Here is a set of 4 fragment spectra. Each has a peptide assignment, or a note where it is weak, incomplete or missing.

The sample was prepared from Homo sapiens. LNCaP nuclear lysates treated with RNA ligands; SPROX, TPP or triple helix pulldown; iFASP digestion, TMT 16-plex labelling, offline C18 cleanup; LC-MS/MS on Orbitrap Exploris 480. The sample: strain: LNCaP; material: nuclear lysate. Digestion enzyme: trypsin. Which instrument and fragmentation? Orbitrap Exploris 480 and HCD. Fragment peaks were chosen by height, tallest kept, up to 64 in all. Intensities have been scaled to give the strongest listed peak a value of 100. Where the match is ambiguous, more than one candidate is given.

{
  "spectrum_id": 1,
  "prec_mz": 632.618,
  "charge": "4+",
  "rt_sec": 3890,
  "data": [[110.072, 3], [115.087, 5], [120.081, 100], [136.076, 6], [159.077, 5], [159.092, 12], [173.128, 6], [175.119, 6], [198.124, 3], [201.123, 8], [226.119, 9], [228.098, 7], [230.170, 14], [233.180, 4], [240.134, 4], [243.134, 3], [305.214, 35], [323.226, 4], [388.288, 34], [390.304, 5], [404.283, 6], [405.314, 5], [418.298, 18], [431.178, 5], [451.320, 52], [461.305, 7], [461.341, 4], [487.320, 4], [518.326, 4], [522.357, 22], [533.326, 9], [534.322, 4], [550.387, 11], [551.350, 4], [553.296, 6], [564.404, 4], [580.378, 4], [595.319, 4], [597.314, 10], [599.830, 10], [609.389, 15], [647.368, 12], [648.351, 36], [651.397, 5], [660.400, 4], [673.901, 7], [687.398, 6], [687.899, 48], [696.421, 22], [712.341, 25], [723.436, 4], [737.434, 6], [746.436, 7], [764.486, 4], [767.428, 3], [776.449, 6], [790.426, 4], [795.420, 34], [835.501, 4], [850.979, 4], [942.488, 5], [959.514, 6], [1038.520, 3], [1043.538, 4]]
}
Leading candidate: [TMTpro]-LDDFFK[TMTpro]VTGSLSSAK[TMTpro]
Confidence: 99%
Labelled peaks: 451.320 = y1, 522.357 = y2, 609.389 = y3, 696.421 = y4, 418.298 = b1, 533.326 = b2, 648.351 = b3, 795.420 = b4, 942.488 = b5, 687.899 = b6++, 737.434 = b7++, 850.979 = b10-H2O++, 390.304 = a1, 767.428 = a4, 159.077 = int. TG, 173.128 = int. VT-CO, 201.123 = int. VT, 580.378 = int. FK[TMTpro], 120.081 = immonium F, 305.214 = whole tag

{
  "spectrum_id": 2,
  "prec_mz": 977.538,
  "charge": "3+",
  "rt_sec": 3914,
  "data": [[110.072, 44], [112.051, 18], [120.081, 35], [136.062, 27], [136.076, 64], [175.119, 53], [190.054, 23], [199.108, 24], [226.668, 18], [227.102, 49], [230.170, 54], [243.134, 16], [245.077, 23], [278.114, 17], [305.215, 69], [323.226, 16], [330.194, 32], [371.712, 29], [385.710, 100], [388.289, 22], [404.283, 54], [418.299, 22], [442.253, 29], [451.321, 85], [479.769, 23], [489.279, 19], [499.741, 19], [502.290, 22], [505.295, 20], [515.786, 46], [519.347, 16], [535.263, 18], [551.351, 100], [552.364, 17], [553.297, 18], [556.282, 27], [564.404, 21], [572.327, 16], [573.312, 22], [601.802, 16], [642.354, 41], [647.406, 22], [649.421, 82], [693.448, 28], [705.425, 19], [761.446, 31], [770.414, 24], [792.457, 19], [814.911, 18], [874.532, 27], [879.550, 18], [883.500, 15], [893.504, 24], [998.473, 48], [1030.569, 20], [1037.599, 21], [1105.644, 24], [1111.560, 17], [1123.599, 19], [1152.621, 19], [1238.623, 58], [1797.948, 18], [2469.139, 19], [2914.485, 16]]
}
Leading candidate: [TMTpro]-EAHQLFLEPEVLDPESVELK[TMTpro]
Confidence: 99%
Labelled peaks: 451.321 = y1, 564.404 = y2, 693.448 = y3, 879.550 = y5, 1105.644 = y7, 505.295 = b2, 642.354 = b3, 770.414 = b4, 385.710 = b4++, 883.500 = b5, 442.253 = b5++, 1030.569 = b6, 515.786 = b6++, 572.327 = b7++, 110.072 = immonium H, 120.081 = immonium F, 305.215 = whole tag

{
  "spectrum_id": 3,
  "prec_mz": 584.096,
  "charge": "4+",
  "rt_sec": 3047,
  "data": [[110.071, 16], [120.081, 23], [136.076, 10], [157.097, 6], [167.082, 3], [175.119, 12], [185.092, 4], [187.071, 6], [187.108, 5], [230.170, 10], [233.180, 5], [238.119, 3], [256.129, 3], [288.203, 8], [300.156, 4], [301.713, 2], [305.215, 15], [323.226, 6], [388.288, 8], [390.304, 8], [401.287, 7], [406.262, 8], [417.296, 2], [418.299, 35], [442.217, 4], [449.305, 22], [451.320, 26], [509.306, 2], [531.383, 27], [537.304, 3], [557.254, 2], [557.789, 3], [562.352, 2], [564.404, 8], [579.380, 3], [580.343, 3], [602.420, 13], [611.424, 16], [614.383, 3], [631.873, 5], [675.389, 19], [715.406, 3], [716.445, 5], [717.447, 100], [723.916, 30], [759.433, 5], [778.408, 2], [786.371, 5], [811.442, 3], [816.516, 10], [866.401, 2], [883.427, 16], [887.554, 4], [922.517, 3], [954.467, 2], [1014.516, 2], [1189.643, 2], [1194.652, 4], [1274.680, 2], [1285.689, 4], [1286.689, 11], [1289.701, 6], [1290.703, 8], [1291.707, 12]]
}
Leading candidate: [TMTpro]-LIADVAPSAIRENDIK[TMTpro]
Confidence: 99%
Labelled peaks: 451.320 = y1, 564.404 = y2, 922.517 = y5, 631.873 = y8++, 675.389 = y9++, 723.916 = y10++, 759.433 = y11++, 418.299 = b1, 531.383 = b2, 602.420 = b3, 717.447 = b4, 816.516 = b5, 887.554 = b6, 715.406 = y10-NH3++, 390.304 = a1, 157.097 = int. PS-CO, 167.082 = int. PS-H2O, 185.092 = int. PS, 187.071 = int. AD, 238.119 = int. APS-H2O, 256.129 = int. APS, 300.156 = int. IAD, 305.215 = whole tag

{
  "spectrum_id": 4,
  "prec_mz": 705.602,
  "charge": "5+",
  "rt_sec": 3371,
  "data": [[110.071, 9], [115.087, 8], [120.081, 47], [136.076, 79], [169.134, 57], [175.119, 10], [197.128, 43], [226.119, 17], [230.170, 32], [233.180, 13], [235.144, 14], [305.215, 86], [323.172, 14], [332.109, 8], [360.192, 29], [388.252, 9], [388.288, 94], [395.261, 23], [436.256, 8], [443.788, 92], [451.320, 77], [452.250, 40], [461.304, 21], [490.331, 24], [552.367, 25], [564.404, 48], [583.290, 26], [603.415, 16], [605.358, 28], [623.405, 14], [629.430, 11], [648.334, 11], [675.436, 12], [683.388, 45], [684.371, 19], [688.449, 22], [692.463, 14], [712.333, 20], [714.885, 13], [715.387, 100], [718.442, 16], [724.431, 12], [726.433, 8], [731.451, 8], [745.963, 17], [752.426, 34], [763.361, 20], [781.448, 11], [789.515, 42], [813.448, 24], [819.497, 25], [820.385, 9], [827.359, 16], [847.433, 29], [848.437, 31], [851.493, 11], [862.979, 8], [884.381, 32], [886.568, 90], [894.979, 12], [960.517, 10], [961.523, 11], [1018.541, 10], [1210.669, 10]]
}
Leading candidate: [TMTpro]-M[Oxidation]MENGIK[TMTpro]PVYVFDGK[TMTpro]PPQLK[TMTpro]
Confidence: 75%
Close rivals: [TMTpro]-MM[Oxidation]ENGIK[TMTpro]PVYVFDGK[TMTpro]PPQLK[TMTpro] (15%)
Labelled peaks, taking the likeliest candidate: 451.320 = y1, 564.404 = y2, 692.463 = y3, 789.515 = y4, 395.261 = y4++, 886.568 = y5, 443.788 = y5++, 688.449 = y7++, 745.963 = y8++, 819.497 = y9++, 452.250 = b1, 583.290 = b2, 712.333 = b3, 675.436 = y3-NH3, 648.334 = b3-CH4SO, 323.172 = int. PPQ, 360.192 = int. PVY, 436.256 = int. PPQL, 603.415 = int. GIK[TMTpro], 605.358 = int. DGK[TMTpro], 629.430 = int. K[TMTpro]PV, 752.426 = int. FDGK[TMTpro], 120.081 = immonium F, 136.076 = immonium Y, 305.215 = whole tag